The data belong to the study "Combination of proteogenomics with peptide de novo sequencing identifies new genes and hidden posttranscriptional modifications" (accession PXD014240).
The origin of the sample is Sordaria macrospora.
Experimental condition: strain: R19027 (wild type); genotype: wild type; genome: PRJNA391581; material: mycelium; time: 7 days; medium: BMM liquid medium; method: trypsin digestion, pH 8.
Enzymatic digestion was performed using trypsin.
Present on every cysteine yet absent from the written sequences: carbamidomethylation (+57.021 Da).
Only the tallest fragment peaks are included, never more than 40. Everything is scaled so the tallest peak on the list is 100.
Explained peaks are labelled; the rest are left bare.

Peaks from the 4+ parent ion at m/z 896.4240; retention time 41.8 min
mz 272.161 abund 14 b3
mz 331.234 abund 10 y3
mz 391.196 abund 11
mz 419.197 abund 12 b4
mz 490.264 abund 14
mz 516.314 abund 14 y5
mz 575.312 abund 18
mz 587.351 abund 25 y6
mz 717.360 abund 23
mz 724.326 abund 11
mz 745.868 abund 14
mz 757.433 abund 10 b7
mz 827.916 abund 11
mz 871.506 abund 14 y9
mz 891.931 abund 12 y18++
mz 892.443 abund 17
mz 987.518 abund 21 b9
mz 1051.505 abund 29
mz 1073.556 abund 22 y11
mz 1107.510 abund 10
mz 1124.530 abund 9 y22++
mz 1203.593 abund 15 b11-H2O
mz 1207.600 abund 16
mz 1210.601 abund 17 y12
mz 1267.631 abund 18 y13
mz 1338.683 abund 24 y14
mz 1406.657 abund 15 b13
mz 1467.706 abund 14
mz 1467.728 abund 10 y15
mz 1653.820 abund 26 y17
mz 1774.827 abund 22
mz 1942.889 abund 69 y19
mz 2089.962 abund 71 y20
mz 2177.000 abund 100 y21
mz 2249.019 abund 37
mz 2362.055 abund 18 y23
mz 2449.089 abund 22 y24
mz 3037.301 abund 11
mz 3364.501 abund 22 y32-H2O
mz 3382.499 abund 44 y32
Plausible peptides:
1. SIAM[Oxidation]KPITEM[Oxidation]SNASFCESVEAGHSDQGVAGQIAK, fairly confident, 90%
Calculated mass: 3581.6436 Da
Precursor error: +6.5 ppm
Matched intensity: 71%
Measured neutral mass: 3581.667 Da
Likely also present: SNTGPQGVSM[Oxidation]EIALESR (2+, m/z 896.43): y3 391.196, y5 575.312, y9 1051.505, y11 1207.600